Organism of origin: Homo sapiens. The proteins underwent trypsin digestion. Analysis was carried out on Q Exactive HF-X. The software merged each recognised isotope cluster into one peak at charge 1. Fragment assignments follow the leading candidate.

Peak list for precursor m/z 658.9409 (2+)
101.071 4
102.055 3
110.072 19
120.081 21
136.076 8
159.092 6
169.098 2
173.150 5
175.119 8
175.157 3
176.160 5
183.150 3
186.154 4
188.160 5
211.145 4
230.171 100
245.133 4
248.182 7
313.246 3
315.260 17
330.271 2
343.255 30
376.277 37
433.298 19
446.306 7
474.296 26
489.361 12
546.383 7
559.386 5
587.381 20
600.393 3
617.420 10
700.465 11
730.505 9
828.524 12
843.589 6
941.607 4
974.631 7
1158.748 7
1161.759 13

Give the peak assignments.
- 376.277: y_1 +K(+229.16)
- 489.361: y_2 +I
- 617.420: y_3 +Q
- 730.505: y_4 +L
- 843.589: y_5 +L
- 974.631: y_6 +M
- 343.255: b_1 +(+229.16)-L
- 474.296: b_2 +M
- 587.381: b_3 +L
- 700.465: b_4 +L
- 828.524: b_5 +Q
- 941.607: b_6 +I
- 600.393: y_3-17
- 315.260: a_1
- 446.306: a_2
- 559.386: a_3
- 245.133: internal ML
- 101.071: imm. Q
- 230.171: whole tag

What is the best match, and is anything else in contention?
1. (+229.16)-LMLLQIK(+229.16), probability 0.99

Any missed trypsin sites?
Zero missed sites.

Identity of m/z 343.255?
Identity of m/z 343.255: b_1 - the first residue (L), charge 1+.

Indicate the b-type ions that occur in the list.
b1, b2, b3, b4, b5 and b6.

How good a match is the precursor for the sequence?
The calculated m/z comes out at 658.9406, for an error of +0.4 ppm.